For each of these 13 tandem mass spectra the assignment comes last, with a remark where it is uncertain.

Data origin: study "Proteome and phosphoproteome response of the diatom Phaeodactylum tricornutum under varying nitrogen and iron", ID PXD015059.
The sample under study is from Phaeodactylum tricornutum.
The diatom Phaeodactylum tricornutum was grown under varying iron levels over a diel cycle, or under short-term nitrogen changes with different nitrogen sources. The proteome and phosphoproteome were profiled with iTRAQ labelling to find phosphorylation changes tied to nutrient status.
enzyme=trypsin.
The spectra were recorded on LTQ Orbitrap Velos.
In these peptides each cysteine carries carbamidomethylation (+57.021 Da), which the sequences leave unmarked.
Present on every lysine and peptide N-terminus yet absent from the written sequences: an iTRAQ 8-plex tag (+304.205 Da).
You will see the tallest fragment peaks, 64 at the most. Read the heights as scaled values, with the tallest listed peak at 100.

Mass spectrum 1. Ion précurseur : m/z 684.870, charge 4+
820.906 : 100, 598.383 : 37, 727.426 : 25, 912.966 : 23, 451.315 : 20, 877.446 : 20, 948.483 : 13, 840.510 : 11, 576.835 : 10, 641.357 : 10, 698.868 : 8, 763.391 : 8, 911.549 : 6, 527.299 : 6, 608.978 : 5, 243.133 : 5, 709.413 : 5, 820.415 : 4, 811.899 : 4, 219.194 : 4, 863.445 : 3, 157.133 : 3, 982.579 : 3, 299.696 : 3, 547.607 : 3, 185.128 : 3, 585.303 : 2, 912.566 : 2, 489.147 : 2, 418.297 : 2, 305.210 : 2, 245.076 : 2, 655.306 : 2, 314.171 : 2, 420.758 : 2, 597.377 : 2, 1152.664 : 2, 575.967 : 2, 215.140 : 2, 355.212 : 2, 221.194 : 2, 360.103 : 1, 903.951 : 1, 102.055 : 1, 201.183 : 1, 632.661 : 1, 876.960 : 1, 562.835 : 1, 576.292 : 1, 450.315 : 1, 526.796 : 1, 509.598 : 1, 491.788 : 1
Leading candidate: ILAEHNAVEDEDIAALEFK picked at isotope +1, firm, 99%
Modified residues: only the fixed ones; Chemical formula: C108[13C]14H195N29[15N]2O39; Cleavages seen: 14 of 18; Species: Phaeodactylum tricornutum
Peak assignments:
  820.906 b(12) 2+
  598.383 y(2)
  727.426 y(3)
  912.966 b(14) 2+
  451.315 y(1)
  877.446 b(13) 2+
  948.483 b(15) 2+
  840.510 y(4)
  576.835 b(8) 2+
  641.357 b(9) 2+
  698.868 b(10) 2+
  763.391 b(11) 2+
  911.549 y(5)
  527.299 b(7) 2+
  243.133 internal LE
  709.413 y(3)-H2O
  811.899 b(12)-H2O 2+
  157.133 internal LA-CO
  299.696 y(2) 2+
  185.128 internal LA
  489.147 internal EDED
  418.297 b(1)
  305.210 whole tag
  245.076 internal ED
  314.171 internal LAE
  420.758 y(4) 2+
  1152.664 b(8)
  215.140 internal LE-CO
  355.212 y(3)-H2O 2+
  360.103 internal DED
  903.951 b(14)-H2O 2+
  102.055 imm(E)
  491.788 b(6) 2+

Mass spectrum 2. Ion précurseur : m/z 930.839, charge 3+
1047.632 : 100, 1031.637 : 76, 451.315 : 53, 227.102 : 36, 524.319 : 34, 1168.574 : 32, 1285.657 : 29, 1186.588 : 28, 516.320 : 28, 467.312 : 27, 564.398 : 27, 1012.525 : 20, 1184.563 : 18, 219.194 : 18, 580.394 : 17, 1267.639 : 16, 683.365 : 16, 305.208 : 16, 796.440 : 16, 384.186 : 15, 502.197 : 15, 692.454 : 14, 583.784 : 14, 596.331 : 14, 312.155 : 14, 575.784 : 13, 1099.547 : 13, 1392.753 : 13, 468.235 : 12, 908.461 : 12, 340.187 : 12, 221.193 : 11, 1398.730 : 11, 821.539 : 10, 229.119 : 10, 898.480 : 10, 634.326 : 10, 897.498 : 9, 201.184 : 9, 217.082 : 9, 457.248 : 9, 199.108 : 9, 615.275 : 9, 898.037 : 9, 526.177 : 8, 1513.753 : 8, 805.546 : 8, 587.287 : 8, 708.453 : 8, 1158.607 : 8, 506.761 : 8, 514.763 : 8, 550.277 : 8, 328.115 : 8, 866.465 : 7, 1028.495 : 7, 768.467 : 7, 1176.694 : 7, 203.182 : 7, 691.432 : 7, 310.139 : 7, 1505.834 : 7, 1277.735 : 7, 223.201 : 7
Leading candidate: YQSLTDSSVLDTEP[Oxidation]ELQIK, speculative, 35%
Peak assignments:
  1047.632 y(6)
  451.315 y(1)
  524.319 y(6) 2+
  1168.574 b(8)-H2O
  1285.657 b(9)
  1186.588 b(8)
  564.398 y(2)
  1012.525 b(6)
  1267.639 b(9)-H2O
  683.365 b(3)
  796.440 b(4)
  692.454 y(3)
  596.331 b(2)
  1099.547 b(7)
  1392.753 y(9)
  1398.730 b(10)
  229.119 internal LD
  897.498 b(5)
  217.082 internal TD
  1513.753 b(11)
  805.546 y(4)
  1176.694 y(7)
  1505.834 y(10)
  1277.735 y(8)

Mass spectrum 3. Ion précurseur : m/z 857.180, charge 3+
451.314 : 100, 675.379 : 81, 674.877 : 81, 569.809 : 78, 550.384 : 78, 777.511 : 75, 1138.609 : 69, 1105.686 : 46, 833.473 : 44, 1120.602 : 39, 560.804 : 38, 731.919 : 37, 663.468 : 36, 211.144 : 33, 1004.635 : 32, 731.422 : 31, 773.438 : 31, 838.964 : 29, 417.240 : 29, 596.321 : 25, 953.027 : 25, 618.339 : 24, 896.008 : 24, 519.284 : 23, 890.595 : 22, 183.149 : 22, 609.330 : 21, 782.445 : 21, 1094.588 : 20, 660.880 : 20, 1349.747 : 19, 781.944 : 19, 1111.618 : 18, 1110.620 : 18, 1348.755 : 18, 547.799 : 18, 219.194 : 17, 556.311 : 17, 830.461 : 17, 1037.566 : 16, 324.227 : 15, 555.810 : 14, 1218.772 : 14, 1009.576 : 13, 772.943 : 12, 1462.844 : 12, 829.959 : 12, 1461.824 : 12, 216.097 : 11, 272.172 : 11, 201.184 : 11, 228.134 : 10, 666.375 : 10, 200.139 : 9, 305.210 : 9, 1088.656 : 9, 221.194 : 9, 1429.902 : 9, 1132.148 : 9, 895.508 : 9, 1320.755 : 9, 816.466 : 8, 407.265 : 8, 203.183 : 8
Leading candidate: RSAVDFGTPLLTNLNLVK picked at isotope +3, firm, 99%
Modified residues: only the fixed ones; Chemical formula: C102[13C]14H196N30[15N]2O32; Cleavages seen: 12 of 17; Species: Phaeodactylum tricornutum
Peak assignments:
  451.314 y(1)
  675.379 b(10) 2+ isotope
  674.877 b(10) 2+
  569.809 b(8) 2+
  550.384 y(2)
  777.511 y(4)
  1138.609 b(8)
  1105.686 y(7)
  833.473 b(5)
  1120.602 b(8)-H2O
  560.804 b(8)-H2O 2+
  731.919 b(11) 2+ isotope
  663.468 y(3)
  211.144 internal PL
  1004.635 y(6)
  731.422 b(11) 2+
  773.438 b(12)-NH3 2+
  838.964 b(13) 2+
  417.240 b(5) 2+
  618.339 b(9) 2+
  896.008 b(14) 2+ isotope
  519.284 b(7) 2+
  890.595 y(5)
  183.149 internal PL-CO
  609.330 b(9)-H2O 2+
  782.445 b(12) 2+ isotope
  1349.747 b(10) isotope
  781.944 b(12) 2+
  1111.618 a(8) isotope
  1110.620 a(8)
  1348.755 b(10)
  830.461 b(13)-NH3 2+
  1037.566 b(7)
  324.227 internal PLL
  1218.772 y(8)
  1009.576 a(7)
  772.943 b(12)-H2O 2+
  829.959 b(13)-H2O 2+
  1461.824 b(11)
  216.097 internal TN
  228.134 internal NL
  200.139 internal NL-CO
  305.210 whole tag
  1088.656 y(7)-NH3
  895.508 b(14) 2+
  1320.755 a(10)

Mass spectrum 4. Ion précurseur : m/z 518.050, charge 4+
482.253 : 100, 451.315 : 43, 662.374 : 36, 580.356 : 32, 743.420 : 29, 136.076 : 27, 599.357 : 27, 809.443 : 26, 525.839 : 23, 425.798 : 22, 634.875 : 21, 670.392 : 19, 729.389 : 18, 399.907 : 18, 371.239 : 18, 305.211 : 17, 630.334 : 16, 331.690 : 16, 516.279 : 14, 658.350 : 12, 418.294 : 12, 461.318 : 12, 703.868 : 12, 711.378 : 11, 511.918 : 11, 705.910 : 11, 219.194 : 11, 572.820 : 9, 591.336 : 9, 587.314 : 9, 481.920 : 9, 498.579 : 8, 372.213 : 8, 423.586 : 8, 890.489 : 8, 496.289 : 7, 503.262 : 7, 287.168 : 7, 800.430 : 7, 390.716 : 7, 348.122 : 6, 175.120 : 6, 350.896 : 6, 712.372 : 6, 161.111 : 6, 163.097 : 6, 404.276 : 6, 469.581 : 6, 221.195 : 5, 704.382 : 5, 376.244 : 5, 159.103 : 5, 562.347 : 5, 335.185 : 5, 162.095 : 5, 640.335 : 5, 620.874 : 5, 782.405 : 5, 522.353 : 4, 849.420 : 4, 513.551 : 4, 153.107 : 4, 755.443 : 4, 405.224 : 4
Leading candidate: IKAEM[Oxidation]AAAATDPVR picked at isotope +1, firm, 99%
Modified residues: oxidation on M5; Chemical formula: C75[13C]14H154N24[15N]2O27S; Cleavages seen: 11 of 13; Species: Phaeodactylum tricornutum
Peak assignments:
  599.357 b(5) 2+
  525.839 b(4) 2+
  425.798 b(2) 2+
  634.875 b(6) 2+
  670.392 b(7) 2+
  729.389 y(7)
  371.239 y(3)
  305.211 whole tag
  658.350 y(6)
  418.294 b(1)
  461.318 b(3) 2+
  711.378 y(7)-H2O
  705.910 b(8) 2+
  587.314 y(5)
  800.430 y(8)
  348.122 internal AEM[Oxidation]
  175.120 y(1)
  640.335 y(6)-H2O
  782.405 y(8)-H2O

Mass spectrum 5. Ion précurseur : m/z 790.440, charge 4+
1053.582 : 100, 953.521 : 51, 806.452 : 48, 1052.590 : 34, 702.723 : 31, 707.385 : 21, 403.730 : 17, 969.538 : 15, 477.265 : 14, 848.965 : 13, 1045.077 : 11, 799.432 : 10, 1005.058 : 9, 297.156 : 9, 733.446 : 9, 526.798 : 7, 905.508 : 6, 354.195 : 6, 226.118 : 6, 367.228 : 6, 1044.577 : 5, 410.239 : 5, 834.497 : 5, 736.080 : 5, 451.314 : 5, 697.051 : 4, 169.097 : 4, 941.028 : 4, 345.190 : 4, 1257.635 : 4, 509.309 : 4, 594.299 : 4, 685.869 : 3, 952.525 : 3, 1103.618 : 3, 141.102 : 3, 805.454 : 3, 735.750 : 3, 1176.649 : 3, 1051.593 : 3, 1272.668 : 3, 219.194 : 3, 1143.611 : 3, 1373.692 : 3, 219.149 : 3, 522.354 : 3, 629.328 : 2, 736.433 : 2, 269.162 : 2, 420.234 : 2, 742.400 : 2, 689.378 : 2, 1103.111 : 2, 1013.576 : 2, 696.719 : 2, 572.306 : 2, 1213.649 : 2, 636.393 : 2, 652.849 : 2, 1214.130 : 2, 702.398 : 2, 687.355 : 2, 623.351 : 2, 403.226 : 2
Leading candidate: DSSLVFVPAGAIVNLINHGDTPNAK picked at isotope +1, firm, 99%
Modified residues: only the fixed ones; Chemical formula: C127[13C]14H229N37[15N]2O42; Cleavages seen: 20 of 24; Species: Phaeodactylum tricornutum
Peak assignments:
  1053.582 y(18) 2+
  953.521 b(6)
  806.452 b(5)
  1052.590 b(7)
  702.723 y(18) 3+
  707.385 b(4)
  969.538 y(16) 2+
  848.965 y(13) 2+
  1045.077 y(18)-NH3 2+
  799.432 y(12) 2+
  1005.058 y(17) 2+
  297.156 internal PAGA
  733.446 y(4)
  905.508 y(14) 2+
  226.118 internal PAG
  367.228 y(4) 2+
  1044.577 y(18)-H2O 2+
  410.239 internal PAGAI
  834.497 y(5)
  736.080 y(19) 3+ isotope
  451.314 y(1)
  169.097 internal PA
  941.028 y(15) 2+
  1257.635 y(9)
  509.309 internal PAGAIV
  594.299 b(3)
  685.869 y(10) 2+
  1103.618 y(19) 2+ isotope
  141.102 internal PA-CO
  735.750 y(19) 3+
  1176.649 y(20) 2+
  1143.611 y(8)
  522.354 y(2)
  629.328 y(9) 2+
  420.234 b(1)
  689.378 b(4)-H2O
  1103.111 y(19) 2+
  572.306 y(8) 2+
  636.393 y(3)

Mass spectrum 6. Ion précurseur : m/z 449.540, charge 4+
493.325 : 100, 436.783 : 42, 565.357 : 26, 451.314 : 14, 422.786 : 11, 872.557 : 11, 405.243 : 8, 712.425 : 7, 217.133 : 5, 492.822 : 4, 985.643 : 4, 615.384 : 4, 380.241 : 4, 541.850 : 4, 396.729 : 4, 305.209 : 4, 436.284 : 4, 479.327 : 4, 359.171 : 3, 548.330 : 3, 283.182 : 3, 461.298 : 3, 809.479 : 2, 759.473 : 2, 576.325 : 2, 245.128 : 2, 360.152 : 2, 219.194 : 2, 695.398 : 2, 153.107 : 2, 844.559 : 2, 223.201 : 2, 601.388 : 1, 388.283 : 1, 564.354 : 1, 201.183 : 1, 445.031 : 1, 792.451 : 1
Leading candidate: RIAGGILPFNK picked at isotope +1, firm, 99%
Modified residues: only the fixed ones; Chemical formula: C69[13C]14H140N22[15N]2O19; Cleavages seen: 6 of 10; Species: Phaeodactylum tricornutum
Peak assignments:
  493.325 b(7) 2+
  436.783 b(6) 2+
  565.357 y(2)
  451.314 y(1)
  872.557 b(6)
  405.243 y(4) 2+
  712.425 y(3)
  217.133 internal PF-CO
  985.643 b(7)
  615.384 b(9) 2+
  380.241 b(5) 2+
  541.850 b(8) 2+
  396.729 y(4)-NH3 2+
  305.209 whole tag
  359.171 internal PFN
  548.330 y(2)-NH3
  283.182 y(2) 2+
  809.479 y(4)
  759.473 b(5)
  245.128 internal PF
  695.398 y(3)-NH3
  844.559 a(6)
  445.031 precursor-NH3 4+
  792.451 y(4)-NH3

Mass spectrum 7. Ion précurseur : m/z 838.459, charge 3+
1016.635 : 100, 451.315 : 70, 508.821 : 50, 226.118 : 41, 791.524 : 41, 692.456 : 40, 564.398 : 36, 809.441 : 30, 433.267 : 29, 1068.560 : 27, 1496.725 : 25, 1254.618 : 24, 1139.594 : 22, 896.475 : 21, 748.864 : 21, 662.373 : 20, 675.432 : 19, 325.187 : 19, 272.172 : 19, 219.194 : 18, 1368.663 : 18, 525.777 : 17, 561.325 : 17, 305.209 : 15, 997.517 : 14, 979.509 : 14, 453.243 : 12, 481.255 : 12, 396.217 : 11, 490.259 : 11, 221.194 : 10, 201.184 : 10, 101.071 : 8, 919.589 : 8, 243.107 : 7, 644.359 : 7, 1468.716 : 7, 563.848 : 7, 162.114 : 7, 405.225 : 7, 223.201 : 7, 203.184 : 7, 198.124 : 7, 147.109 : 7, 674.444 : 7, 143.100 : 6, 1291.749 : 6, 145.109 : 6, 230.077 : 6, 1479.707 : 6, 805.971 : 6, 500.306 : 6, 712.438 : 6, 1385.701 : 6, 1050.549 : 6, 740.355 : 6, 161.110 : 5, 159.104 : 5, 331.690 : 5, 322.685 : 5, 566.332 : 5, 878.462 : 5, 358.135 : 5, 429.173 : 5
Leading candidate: QQTFSTAADNQPQVQIK picked at isotope +1, firm, 99%
Modified residues: only the fixed ones; Chemical formula: C95[13C]14H178N30[15N]2O35; Cleavages seen: 16 of 16; Species: Phaeodactylum tricornutum
Peak assignments:
  1016.635 y(6)
  451.315 y(1)
  508.821 y(6) 2+
  226.118 internal QP
  791.524 y(4)
  692.456 y(3)
  564.398 y(2)
  809.441 b(4)
  433.267 b(1)
  1068.560 b(7)
  1496.725 b(11)
  1254.618 b(9)
  1139.594 b(8)
  896.475 b(5)
  662.373 b(3)
  675.432 y(3)-NH3
  325.187 internal PQV
  1368.663 b(10)
  561.325 b(2)
  305.209 whole tag
  997.517 b(6)
  979.509 b(6)-H2O
  453.243 internal QPQV
  101.071 imm(Q)
  919.589 y(5)
  243.107 internal NQ
  644.359 b(3)-H2O
  1468.716 a(11)
  198.124 internal QP-CO
  674.444 y(3)-H2O
  230.077 internal DN
  500.306 y(6)-NH3 2+
  1050.549 b(7)-H2O
  878.462 b(5)-H2O
  358.135 internal DNQ
  429.173 internal ADNQ

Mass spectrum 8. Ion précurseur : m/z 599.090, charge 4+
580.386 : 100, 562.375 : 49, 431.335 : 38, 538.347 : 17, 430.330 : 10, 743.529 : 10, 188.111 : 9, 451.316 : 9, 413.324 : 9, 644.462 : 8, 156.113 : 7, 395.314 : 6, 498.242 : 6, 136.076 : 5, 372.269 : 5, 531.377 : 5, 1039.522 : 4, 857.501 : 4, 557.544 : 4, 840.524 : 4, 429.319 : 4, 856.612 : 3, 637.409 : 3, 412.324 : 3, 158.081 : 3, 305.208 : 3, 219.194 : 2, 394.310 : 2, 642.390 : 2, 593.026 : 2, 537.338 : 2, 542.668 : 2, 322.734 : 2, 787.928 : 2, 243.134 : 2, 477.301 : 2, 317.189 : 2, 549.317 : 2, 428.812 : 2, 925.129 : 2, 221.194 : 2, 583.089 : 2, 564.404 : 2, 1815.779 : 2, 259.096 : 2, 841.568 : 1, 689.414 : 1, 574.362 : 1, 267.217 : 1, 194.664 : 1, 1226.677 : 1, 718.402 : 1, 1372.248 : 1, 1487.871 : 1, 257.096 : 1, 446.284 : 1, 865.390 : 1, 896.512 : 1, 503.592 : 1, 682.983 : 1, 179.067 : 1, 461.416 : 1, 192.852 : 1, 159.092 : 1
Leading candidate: LILVLSESGM[Oxidation]TAGYVSK picked at isotope +1, firm, 99%
Modified residues: oxidation on M10; Chemical formula: C93[13C]14H182N24[15N]2O32S; Cleavages seen: 8 of 16; Species: Phaeodactylum tricornutum
Peak assignments:
  538.347 y(2)
  743.529 b(4)
  451.316 y(1)
  644.462 b(3)
  136.076 imm(Y)
  531.377 b(2)
  857.501 y(5)
  856.612 b(5)
  637.409 y(3)

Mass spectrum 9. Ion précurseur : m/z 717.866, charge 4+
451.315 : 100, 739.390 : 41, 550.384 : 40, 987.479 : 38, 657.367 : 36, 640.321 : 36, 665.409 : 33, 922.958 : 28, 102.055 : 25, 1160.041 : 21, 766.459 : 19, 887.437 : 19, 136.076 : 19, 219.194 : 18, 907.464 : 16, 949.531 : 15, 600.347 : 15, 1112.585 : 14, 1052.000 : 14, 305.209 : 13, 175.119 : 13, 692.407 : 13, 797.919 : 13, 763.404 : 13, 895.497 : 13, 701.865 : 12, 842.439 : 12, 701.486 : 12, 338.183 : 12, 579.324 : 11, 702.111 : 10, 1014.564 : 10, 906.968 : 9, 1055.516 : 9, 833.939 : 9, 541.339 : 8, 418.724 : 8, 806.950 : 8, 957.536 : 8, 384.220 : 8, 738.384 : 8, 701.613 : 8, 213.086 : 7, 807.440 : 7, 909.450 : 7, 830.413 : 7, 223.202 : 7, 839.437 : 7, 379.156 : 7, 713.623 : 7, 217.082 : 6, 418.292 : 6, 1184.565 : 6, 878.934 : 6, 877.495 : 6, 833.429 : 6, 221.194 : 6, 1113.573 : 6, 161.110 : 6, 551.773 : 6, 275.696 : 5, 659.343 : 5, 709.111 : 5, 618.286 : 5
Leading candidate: FEKGENPDSAESEM[Oxidation]LQIYR picked at isotope +1, firm, 99%
Modified residues: oxidation on M14; Chemical formula: C110[13C]14H195N31[15N]2O42S; Cleavages seen: 10 of 18; Species: Phaeodactylum tricornutum
Peak assignments:
  657.367 b(6) 2+
  102.055 imm(E)
  136.076 imm(Y)
  907.464 b(11) 2+ isotope
  600.347 b(5) 2+
  175.119 y(1)
  692.407 y(5)
  797.919 b(9)-H2O 2+
  763.404 b(8) 2+
  701.865 precursor-CH4SO 4+ isotope
  842.439 b(10) 2+
  338.183 y(2)
  579.324 y(4)
  702.111 precursor-CH4SO 4+ 2nd isotope
  906.968 b(11) 2+
  1055.516 y(8)
  833.939 b(10)-NH3 2+
  701.613 precursor-CH4SO 4+
  839.437 y(6)
  1184.565 y(9)
  833.429 b(10)-H2O 2+

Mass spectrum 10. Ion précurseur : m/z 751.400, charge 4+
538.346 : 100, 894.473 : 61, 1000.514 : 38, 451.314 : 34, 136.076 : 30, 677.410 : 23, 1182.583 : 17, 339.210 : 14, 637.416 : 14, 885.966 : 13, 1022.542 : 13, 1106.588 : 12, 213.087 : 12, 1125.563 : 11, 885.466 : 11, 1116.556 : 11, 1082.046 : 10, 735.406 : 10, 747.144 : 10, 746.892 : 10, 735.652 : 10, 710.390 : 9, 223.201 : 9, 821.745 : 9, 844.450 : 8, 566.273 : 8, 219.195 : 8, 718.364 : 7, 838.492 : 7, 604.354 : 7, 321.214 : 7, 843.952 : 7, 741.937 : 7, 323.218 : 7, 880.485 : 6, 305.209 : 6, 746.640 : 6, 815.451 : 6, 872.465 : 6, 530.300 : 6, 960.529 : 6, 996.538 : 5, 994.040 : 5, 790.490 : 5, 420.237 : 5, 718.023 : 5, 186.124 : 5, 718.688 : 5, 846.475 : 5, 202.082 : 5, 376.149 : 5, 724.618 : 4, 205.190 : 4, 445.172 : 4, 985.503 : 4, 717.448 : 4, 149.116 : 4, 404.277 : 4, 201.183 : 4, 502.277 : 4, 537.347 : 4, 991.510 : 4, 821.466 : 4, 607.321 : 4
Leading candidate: DALLENVAIRDDGTPDYSNVSK picked at isotope +2, firm, 99%
Modified residues: only the fixed ones; Chemical formula: C115[13C]14H210N34[15N]2O45; Cleavages seen: 12 of 21; Species: Phaeodactylum tricornutum
Peak assignments:
  538.346 y(2)
  894.473 b(14) 2+
  1000.514 b(16) 2+
  451.314 y(1)
  136.076 imm(Y)
  1182.583 b(19) 2+
  637.416 y(3)
  885.966 b(14)-NH3 2+
  213.087 internal PD
  1125.563 b(18) 2+
  885.466 b(14)-H2O 2+
  1116.556 b(18)-H2O 2+
  1082.046 b(17) 2+
  747.144 precursor-NH3 4+ 2nd isotope
  746.892 precursor-NH3 4+ isotope
  844.450 b(13) 2+ isotope
  838.492 y(5)
  604.354 b(3)
  843.952 b(13) 2+
  746.640 precursor-NH3 4+
  960.529 b(6)
  420.237 b(1)
  202.082 internal SN
  376.149 internal PDY
  717.448 b(4)
  991.510 b(16)-H2O 2+
  821.466 y(5)-NH3
  607.321 y(8) 2+

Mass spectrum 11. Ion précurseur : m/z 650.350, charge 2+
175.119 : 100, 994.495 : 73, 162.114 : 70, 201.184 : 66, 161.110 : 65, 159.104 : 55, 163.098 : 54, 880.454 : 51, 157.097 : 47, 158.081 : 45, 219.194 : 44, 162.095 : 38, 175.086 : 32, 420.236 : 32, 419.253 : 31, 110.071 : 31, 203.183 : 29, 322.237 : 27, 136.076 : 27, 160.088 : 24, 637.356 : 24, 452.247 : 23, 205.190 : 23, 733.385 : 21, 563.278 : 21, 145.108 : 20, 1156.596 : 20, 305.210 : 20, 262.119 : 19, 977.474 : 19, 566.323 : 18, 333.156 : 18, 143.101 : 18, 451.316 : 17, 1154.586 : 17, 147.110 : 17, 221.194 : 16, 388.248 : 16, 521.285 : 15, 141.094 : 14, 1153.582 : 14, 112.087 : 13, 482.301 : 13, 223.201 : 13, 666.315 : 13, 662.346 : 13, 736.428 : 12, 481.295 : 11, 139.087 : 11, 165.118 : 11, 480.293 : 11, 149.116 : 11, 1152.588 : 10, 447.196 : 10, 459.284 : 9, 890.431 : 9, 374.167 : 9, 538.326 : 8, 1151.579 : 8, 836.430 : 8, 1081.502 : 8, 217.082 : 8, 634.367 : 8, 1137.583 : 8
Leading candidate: NFAVATSER picked at isotope +1, firm, 99%
Modified residues: only the fixed ones; Chemical formula: C49[13C]7H91N16[15N]O18; Cleavages seen: 5 of 8; Species: Phaeodactylum tricornutum
Peak assignments:
  175.119 y(1)
  880.454 y(8)
  419.253 b(1)
  637.356 b(3)
  733.385 y(7)
  563.278 y(5)
  305.210 whole tag
  566.323 b(2)
  112.087 imm(R-NH3)
  662.346 y(6)
  736.428 b(4)
  374.167 y(3)-NH3
  538.326 a(2)

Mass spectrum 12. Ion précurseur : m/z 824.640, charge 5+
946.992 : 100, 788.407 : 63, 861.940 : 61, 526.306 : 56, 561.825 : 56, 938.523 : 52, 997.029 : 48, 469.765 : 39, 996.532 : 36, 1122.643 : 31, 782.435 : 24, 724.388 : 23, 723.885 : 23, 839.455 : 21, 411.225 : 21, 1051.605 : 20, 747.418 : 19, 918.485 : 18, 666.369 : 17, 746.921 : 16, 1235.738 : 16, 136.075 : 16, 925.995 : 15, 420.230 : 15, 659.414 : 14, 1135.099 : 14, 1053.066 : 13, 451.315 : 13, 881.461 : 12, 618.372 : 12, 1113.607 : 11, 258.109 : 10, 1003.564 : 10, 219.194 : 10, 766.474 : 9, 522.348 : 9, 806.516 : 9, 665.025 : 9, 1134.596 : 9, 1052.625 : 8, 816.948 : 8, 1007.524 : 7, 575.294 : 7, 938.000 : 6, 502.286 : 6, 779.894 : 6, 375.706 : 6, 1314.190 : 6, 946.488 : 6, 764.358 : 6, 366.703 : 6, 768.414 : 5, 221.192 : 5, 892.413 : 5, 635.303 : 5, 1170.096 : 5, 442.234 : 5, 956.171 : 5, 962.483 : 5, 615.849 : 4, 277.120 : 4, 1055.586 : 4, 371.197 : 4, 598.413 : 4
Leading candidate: FQSTAVLALQEASEAYLVGLFEDTNLCAIHAK picked at isotope +1, firm, 99%
Modified residues: only the fixed ones; Chemical formula: C171[13C]14H293N45[15N]2O56S; Cleavages seen: 20 of 31; Species: Phaeodactylum tricornutum
Peak assignments:
  946.992 y(14) 2+
  788.407 y(11) 2+
  861.940 y(12) 2+
  938.523 b(6)
  997.029 y(15) 2+ isotope
  996.532 y(15) 2+
  1122.643 b(8)
  724.388 y(10) 2+ isotope
  723.885 y(10) 2+
  839.455 b(5)
  1051.605 b(7)
  918.485 y(13) 2+
  666.369 y(9) 2+
  1235.738 b(9)
  136.075 imm(Y)
  659.414 y(3)
  1135.099 y(17) 2+ isotope
  1053.066 y(16) 2+
  451.315 y(1)
  258.109 internal QE
  1003.564 y(6)
  522.348 y(2)
  1134.596 y(17) 2+
  502.286 y(6) 2+
  779.894 y(11)-NH3 2+
  768.414 b(4)
  615.849 y(8) 2+
  277.120 internal FE

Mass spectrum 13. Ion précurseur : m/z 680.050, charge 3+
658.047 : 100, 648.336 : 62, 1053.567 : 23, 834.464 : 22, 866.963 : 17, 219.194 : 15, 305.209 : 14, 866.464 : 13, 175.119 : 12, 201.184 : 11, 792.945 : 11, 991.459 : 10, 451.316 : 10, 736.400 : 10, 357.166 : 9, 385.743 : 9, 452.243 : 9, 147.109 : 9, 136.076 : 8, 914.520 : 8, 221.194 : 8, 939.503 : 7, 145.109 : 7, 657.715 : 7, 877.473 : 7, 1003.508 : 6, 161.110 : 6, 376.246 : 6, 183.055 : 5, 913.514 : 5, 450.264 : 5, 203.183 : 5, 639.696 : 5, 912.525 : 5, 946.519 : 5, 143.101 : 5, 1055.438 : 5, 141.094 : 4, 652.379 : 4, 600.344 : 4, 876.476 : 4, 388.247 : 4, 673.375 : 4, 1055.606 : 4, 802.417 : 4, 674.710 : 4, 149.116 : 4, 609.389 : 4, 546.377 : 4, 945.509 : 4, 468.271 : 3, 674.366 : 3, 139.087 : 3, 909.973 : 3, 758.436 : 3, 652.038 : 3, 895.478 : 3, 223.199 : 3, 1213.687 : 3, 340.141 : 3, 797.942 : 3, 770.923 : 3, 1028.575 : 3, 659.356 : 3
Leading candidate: M[Oxidation]IGATTLEEYRK picked at isotope +2, fair, 80%
Peak assignments:
  658.047 precursor-CH4SO 3+
  305.209 whole tag
  792.945 y(11) 2+
  451.316 y(1)
  736.400 y(10) 2+
  385.743 y(3) 2+
  452.243 b(1)
  136.076 imm(Y)
  877.473 b(6)-H2O
  450.264 y(4) 2+
  673.375 precursor-H2O 3+
  895.478 b(6)
  1028.575 y(5)